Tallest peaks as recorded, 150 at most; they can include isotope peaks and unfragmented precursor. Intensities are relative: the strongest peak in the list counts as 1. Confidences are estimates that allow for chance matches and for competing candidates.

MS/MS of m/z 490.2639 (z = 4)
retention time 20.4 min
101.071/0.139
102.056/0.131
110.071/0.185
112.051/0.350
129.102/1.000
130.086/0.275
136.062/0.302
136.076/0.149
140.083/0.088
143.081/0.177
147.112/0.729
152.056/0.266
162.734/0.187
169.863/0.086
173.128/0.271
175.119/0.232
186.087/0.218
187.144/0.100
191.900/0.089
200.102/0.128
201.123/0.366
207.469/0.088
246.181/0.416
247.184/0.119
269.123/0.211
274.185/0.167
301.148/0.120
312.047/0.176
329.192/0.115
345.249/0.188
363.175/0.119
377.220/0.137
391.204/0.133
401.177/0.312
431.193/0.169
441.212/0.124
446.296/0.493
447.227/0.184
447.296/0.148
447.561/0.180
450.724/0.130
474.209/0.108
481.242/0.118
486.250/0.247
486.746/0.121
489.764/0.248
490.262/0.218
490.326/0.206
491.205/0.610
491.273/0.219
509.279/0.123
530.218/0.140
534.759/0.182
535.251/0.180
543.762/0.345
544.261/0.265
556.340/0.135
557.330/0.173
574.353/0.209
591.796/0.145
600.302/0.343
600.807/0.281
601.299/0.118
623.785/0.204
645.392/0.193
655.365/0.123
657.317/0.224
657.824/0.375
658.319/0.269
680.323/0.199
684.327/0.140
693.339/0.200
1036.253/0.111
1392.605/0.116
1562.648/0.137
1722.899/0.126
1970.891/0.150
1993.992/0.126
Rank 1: ERDEKKNADLNAQTVVK
Confidence: very high, 99%
PTMs: none; Cleavages seen: 12 of 16; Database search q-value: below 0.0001; Protein match: Protein PRRC2C (PRRC2C, Q9Y520); Species: Homo sapiens; Order not fixed by the main ion series: E1-D3, K5-N7
Peak labels: 147.112 y1 | 246.181 y2 | 345.249 y3 | 173.128 y3++ | 446.296 y4 | 574.353 y5 | 645.392 y6 | 401.177 b3 | 530.218 b4 | 450.724 b7++ | 486.250 b8++ | 543.762 b9++ | 600.302 b10++ | 657.317 b11++ | 129.102 y1-H2O | 130.086 y1-NH3 | 556.340 y5-H2O | 557.330 y5-NH3 | 269.123 b2-NH3 | 534.759 b9-H2O++ | 535.251 b9-NH3++ | 591.796 b10-NH3++ | 684.327 b12-NH3++ | 102.056 a1 | 490.262 p++++ | 186.087 int. NA | 200.102 int. AQ | 201.123 int. TV | 301.148 int. AQT | 101.071 imm(Q) | 247.184 y2 isotope | 447.296 y4 isotope | 544.261 b9++ isotope | 600.807 b10++ isotope

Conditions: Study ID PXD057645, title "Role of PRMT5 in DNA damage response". The origin of the sample is Homo sapiens. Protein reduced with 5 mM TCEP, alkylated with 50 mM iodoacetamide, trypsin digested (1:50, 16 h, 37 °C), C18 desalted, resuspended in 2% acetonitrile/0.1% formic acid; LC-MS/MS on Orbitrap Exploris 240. Conditions of this sample: treatment: untreated. Proteolytic enzyme: trypsin. How were the spectra acquired? On Orbitrap Exploris 240, using HCD.